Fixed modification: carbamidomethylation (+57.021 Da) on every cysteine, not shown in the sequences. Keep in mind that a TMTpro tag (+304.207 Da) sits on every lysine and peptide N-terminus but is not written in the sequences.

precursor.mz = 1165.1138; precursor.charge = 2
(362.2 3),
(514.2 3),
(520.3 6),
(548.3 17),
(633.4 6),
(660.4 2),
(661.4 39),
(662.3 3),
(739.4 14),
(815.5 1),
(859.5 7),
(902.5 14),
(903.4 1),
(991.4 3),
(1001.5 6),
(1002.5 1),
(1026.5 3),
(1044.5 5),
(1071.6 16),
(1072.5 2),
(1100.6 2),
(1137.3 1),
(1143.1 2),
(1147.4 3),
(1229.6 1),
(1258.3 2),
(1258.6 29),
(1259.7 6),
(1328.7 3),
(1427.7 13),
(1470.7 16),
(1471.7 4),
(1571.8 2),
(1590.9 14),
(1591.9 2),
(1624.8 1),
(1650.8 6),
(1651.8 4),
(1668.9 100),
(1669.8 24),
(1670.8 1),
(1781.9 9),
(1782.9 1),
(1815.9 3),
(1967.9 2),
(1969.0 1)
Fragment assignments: 514.2 is y5, 739.4 is y7, 902.5 is y8, 1001.5 is y9, 1258.6 is y12, 1470.7 is y14, 1571.8 is y15, 1668.9 is y16, 1781.9 is y17, 1967.9 is y18, 362.2 is b1, 548.3 is b2, 661.4 is b3, 859.5 is b5, 1071.6 is b7, 1229.6 is b9, 1328.7 is b10, 1427.7 is b11, 1590.9 is b12, 1815.9 is b14, 1650.8 is y16-H2O, 520.3 is a2, 633.4 is a3, 662.3 is b3 iso1, 903.4 is y8 iso1, 1002.5 is y9 iso1, 1072.5 is b7 iso1, 1259.7 is y12 iso1, 1471.7 is y14 iso1, 1591.9 is b12 iso1, 1669.8 is y16 iso1, 1782.9 is y17 iso1, 1969.0 is y18 iso1
Candidate: GWIPTPDGTVVYPQPNGAR
Probability correct: 99%
Modified residues: only the fixed ones | Bonds covered: 11 of 18 | Protein: Aminopeptidase N (KY5_1178, A0A291Q3X4) | Protein positions: 161-179 | Protein's organism: Streptomyces formicae | Neutral mass: 2328.213 Da | Cleavage: one end was not made by the enzyme

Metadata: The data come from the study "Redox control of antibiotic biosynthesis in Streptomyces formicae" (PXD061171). Origin (species): Streptomyces formicae. The protease here was trypsin. Fragmentation: CID; instrument: Orbitrap Eclipse. Fragment masses are of low resolution, good to about 0.5 m/z.